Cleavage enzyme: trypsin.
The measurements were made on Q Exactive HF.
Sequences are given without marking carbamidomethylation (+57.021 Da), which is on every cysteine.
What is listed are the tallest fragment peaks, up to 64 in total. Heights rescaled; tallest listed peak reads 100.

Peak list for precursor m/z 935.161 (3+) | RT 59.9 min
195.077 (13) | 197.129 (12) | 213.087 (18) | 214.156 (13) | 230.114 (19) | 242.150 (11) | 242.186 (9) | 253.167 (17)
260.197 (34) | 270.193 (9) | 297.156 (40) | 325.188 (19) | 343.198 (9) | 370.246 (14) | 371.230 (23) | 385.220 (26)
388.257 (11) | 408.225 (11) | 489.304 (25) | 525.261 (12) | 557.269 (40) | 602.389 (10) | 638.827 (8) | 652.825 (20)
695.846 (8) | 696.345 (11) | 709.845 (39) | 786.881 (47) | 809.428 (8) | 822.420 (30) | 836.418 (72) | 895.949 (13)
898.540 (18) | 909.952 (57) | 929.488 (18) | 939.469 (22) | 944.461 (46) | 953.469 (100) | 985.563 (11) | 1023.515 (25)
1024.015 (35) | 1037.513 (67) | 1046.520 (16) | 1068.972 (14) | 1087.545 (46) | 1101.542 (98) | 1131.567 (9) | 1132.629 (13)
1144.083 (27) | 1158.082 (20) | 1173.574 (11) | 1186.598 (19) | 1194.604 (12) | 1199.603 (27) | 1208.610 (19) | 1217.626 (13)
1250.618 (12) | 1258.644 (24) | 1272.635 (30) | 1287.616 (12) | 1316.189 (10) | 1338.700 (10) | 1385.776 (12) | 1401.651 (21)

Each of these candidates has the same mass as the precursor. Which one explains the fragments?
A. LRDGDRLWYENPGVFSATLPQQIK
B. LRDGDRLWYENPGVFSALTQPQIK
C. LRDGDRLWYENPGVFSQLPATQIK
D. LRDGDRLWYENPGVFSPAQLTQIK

Which one? D, LRDGDRLWYENPGVFSPAQLTQIK. How many b and y ions does each candidate match? 17 for A, 17 for B, 19 for C and 22 for D.

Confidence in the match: almost certain, 99%
Marked peaks: int(QL-CO) = 214.16, int(TQ) = 230.11, int(QL) = 242.15, y2-H2O+ = 242.19, b2-NH3+ = 253.17, y2+ = 260.20, b2+ = 270.19, int(PAQ) = 297.16, int(QLT-H2O) = 325.19, int(QLT) = 343.20, y3-H2O+ = 370.25, y3-NH3+ = 371.23, b3+ = 385.22, y3+ = 388.26, y4+ = 489.30, b5+ = 557.27, y5+ = 602.39, b10++ = 652.83, b6-NH3+ = 696.35, b11++ = 709.85, b13++ = 786.88, b7-NH3+ = 809.43, b14++ = 836.42, y8+ = 898.54, b15++ = 909.95, precursor-NH3+++ = 929.49, b16-H2O++ = 944.46, b16++ = 953.47, y9+ = 985.56, b18++ = 1037.51, b19++ = 1101.54, y10+ = 1132.63, b20++ = 1158.08, b21-H2O++ = 1199.60, b21++ = 1208.61, y22-H2O++ = 1258.64, b22++ = 1272.64, b10-NH3+ = 1287.62, y13+ = 1385.78, b11-NH3+ = 1401.65